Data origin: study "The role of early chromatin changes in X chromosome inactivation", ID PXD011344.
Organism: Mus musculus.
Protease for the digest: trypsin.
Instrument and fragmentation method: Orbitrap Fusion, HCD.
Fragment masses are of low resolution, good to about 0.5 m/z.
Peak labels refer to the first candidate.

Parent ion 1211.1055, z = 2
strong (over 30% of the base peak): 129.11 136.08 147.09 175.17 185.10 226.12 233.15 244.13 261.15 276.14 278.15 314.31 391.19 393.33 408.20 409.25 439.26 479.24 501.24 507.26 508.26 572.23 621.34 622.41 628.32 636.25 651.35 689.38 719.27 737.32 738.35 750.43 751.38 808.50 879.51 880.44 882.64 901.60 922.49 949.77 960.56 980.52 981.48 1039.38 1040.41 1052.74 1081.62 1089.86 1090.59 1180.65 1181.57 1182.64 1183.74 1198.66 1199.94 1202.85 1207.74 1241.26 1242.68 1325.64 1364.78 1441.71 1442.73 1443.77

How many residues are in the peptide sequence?
The peptide is 20 residues long.

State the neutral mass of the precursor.
Taking the proton mass 1.00728 off the m/z and then multiplying by 2 gives 2420.196 Da.

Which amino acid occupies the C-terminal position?
Lysine, symbol K.

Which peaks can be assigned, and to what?
129.11 y1-H2O; 136.08 Imm-Y; 147.09 y1; 226.12 b2-H2O; 244.13 b2; 393.33 y3; 621.34 y5; 651.35 b5; 750.43 b6; 879.51 b7; 980.52 b8; 1089.86 y18++; 1181.57 y10; 1182.64 y10 M+1; 1441.71 y12

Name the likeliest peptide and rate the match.
#1 KDPYFVETPYGFQLDLDFVK (prob. 0.99)

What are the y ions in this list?
y1, y3, y5, y10, y12 and y18.

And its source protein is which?
KN motif and ankyrin repeat domains 1 (Kank1, E9Q238), residues 28 to 47.